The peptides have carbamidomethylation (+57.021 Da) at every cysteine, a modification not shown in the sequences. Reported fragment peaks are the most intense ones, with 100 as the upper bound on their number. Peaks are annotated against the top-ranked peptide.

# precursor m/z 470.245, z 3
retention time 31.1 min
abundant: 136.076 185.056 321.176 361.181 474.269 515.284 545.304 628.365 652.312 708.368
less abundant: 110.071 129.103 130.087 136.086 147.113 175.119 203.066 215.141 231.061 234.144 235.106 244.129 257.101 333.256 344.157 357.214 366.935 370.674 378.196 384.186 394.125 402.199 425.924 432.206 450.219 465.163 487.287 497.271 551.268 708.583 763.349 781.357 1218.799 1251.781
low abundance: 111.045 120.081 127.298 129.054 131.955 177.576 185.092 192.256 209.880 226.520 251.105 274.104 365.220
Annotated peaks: 147.113 -> y1 +K, 234.144 -> y2 +S, 321.176 -> y3 +S, 450.219 -> y4 +E, 551.268 -> y5 +T, 652.312 -> y6 +T, 781.357 -> y7 +E, 244.129 -> b2 +KD, 402.199 -> b4 +SA, 515.284 -> b5 +L, 628.365 -> b6 +L, 129.103 -> y1-H2O, 130.087 -> y1-NH3, 432.206 -> y4-H2O, 763.349 -> y7-H2O, 384.186 -> b4-H2O, 497.271 -> b5-H2O, 487.287 -> a5, 274.104 -> int(DSA)
Best hit: KDSALLETTESSK - 0.99
Modifications: none; Formula: C58H101N15O25; Calculated mass: 1407.7093 Da; Explained intensity: 39%; Bond coverage: 10 of 12; Source protein: Period circadian protein homolog 1 (PER1, O15534); Taxon: Homo sapiens

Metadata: The sample was prepared from Homo sapiens. Fragmentation method: HCD.